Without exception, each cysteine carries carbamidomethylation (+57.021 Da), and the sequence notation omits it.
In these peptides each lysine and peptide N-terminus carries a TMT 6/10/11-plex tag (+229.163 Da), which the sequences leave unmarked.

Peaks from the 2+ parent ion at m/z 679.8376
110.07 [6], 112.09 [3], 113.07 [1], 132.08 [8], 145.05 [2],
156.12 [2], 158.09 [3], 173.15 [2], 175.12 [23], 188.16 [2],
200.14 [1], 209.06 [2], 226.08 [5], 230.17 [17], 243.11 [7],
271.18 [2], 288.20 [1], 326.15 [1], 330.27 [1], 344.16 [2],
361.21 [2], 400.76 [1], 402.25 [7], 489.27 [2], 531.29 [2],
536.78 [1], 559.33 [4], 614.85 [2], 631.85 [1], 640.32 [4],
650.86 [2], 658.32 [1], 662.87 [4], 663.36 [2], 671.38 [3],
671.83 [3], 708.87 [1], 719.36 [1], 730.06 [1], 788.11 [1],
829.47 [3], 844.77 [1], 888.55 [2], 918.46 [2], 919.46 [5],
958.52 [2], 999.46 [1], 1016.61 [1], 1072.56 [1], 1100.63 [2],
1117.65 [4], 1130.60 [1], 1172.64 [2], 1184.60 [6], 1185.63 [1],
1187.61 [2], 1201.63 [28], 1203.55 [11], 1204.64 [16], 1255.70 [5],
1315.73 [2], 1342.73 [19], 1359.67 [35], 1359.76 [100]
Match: MQTEAQHER, 0.90
PTMs: only the fixed ones
Formula: C52[13C]4H92N17[15N]O19S
Monoisotopic mass: 1357.6611 Da
Protein: Serine/threonine-protein kinase TAO3 (TAOK3, Q9H2K8)
Protein positions: 818-826
Neutral mass: 1357.661 Da
Order not fixed by the main ion series: T3-E4, A5-Q6, H7-E8
Fragment annotation:
ion	m/z
immonium H	110.07
immonium R-NH3	112.09
y1-NH3	158.09
y1	175.12
cleaved tag	230.17
b1	361.21
b2	489.27
y5	640.32
b4	719.36
b6	918.46

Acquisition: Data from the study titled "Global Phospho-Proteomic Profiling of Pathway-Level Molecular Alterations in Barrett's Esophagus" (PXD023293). The sample originates from Homo sapiens. Sample details: material: esophageal biopsy; multiplexed: Barrett's esophagus, paired adjacent normal and non-Barrett's control biopsies. Digestion was done with trypsin. Instrument for these spectra: Q Exactive HF-X. Peaks come from MaxQuant's processed lists, in which most multiply charged fragments are given as 1+.